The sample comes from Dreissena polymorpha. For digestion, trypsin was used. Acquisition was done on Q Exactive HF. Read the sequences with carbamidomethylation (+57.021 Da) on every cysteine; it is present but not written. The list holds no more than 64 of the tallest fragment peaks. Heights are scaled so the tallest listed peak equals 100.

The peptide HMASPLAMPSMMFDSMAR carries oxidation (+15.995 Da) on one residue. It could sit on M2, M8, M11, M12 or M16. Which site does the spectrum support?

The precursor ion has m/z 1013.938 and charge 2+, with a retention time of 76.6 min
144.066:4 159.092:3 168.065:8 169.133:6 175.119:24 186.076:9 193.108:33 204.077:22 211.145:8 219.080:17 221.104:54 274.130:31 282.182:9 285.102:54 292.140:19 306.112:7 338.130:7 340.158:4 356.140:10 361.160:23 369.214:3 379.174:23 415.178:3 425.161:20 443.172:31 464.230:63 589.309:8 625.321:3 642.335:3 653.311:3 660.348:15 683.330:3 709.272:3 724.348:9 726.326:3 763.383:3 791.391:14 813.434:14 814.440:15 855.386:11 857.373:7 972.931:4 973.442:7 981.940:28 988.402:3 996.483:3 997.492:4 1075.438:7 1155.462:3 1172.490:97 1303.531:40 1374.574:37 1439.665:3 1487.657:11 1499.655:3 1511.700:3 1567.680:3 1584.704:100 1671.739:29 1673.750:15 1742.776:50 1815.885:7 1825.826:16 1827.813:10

It is on M2, making the peptide HM(ox)ASPLAMPSMMFDSMAR. Ion evidence (b2+ at 285.102, y14+ at 1584.704 and y16+ at 1742.776) fits M2, not M8. For b2+ at 285.102, y10+ at 1172.490 and y14+ at 1584.704, M2 gives a match and placement on M11 gives none. The ion evidence from b2+ at 285.102, y10+ at 1172.490 and y14+ at 1584.704 matches a modified M2 and not a modification on M12.

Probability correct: 0.99
Identified fragments:
- y1+, 175.119
- y4+, 464.230
- y6+, 726.326
- y7+, 857.373
- y8+, 988.402
- y9+, 1075.438
- y10+, 1172.490
- y11+, 1303.531
- y12+, 1374.574
- y13+, 1487.657
- y14+, 1584.704
- y15+, 1671.739
- y16+, 1742.776
- b2+, 285.102
- b3+, 356.140
- b4+, 443.172
- b6+, 653.311
- b7+, 724.348
- b8+, 855.386
- y10-NH3+, 1155.462
- y14-NH3+, 1567.680
- y17-CH4SO+, 1825.826
- b2-CH4SO+, 221.104
- b3-CH4SO+, 292.140
- b3-H2O+, 338.130
- b4-CH4SO+, 379.174
- b4-H2O+, 425.161
- b6-CH4SO+, 589.309
- b7-CH4SO+, 660.348
- b8-CH4SO+, 791.391
- b14-CH4SO+, 1499.655
- a4+, 415.178
- precursor-CH4SO++, 981.940
- internal PL, 211.145
- internal M(ox)A, 219.080
- internal PLA, 282.182
- internal M(ox)AS, 306.112
- internal ASPL, 369.214
- internal PSMMFD, 709.272